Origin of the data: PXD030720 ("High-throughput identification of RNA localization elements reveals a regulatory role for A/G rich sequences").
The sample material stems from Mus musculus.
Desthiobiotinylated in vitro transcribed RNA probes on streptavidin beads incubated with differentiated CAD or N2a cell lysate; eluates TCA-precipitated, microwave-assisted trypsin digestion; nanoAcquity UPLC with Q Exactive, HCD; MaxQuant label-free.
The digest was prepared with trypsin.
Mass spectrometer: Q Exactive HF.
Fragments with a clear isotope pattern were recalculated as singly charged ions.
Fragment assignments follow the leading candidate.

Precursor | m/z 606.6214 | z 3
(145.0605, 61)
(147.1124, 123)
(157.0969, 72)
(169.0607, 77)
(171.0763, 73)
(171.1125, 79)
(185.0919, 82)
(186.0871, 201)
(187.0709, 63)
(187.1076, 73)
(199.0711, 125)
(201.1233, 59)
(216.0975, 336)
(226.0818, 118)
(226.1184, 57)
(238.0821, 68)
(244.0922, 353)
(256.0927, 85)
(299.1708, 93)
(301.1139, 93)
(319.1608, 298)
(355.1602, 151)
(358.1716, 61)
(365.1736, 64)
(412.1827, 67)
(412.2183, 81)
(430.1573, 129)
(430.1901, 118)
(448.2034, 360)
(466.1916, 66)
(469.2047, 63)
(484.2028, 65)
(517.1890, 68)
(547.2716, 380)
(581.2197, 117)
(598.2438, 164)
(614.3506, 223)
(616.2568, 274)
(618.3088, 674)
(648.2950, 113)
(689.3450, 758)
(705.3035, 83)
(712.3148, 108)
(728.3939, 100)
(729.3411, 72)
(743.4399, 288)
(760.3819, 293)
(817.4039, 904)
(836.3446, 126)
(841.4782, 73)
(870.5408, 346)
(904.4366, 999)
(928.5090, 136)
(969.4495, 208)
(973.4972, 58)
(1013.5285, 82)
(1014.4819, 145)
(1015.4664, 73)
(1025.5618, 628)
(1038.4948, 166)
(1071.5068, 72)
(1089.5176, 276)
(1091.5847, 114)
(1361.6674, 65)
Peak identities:
147.1124  y1
319.1608  y3
448.2034  y4
547.2716  y5
618.3088  y6
689.3450  y7
760.3819  y8
817.4039  y9
904.4366  y10
1089.5176  y12
244.0922  b2
301.1139  b3
430.1573  b4
517.1890  b5
616.2568  b6
729.3411  b7
430.1901  y4-H2O
1014.4819  y11-H2O
1015.4664  y11-NH3
1071.5068  y12-H2O
226.0818  b2-H2O
598.2438  b6-H2O
712.3148  b7-NH3
216.0975  a2
145.0605  int(SG)
169.0607  int(EG-H2O)
171.1125  int(LG)
186.0871  int(GQ)
187.0709  int(EG)
187.1076  int(SV)
299.1708  int(LGQ)
Potential peptides: {"NEGESVLGQSGAAAVEGDK": "almost certain"}
Mods: none; Chemical formula: C73H120N22O32; Calculated mass: 1816.8439 Da; Precursor mass error: -0.8 ppm; Intensity explained: 65%; Bonds covered: 15 of 18; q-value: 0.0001; Precursor neutral mass: 1816.842 Da; Order not fixed by the main ion series: N1-E2, G8-Q9, G17-D18